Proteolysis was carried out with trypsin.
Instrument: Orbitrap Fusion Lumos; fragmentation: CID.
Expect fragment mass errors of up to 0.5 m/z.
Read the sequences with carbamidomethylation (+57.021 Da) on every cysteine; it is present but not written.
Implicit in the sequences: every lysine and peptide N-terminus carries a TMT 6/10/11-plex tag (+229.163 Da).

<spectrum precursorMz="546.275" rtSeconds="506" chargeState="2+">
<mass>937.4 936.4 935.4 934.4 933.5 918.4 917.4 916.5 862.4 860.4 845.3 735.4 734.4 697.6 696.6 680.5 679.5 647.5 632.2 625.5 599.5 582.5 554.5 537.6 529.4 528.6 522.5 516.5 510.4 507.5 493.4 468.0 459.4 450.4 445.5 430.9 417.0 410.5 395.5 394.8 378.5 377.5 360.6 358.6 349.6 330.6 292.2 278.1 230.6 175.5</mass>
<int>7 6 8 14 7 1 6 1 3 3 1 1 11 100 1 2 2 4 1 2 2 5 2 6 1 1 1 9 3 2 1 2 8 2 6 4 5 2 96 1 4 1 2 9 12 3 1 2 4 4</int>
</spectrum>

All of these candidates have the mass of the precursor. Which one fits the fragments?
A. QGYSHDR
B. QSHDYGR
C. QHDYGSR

Answer: B (QSHDYGR). b and y ions with a match: 5 for A, 14 for B and 5 for C.

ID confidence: firm, 99%
Fragment ions: b4 (697.6) | y3 (395.5) | b4++ (349.6) | y6 (734.4) | b1 (358.6) | b6++ (459.4) | b2 (445.5) | precursor-H2O++ (537.6) | b6 (917.4) | b3 (582.5) | y1 (175.5) | y5 (647.5) | y4 (510.4) | a1 (330.6) | b5 (860.4) | y6 iso1 (735.4) | b6 iso1 (918.4)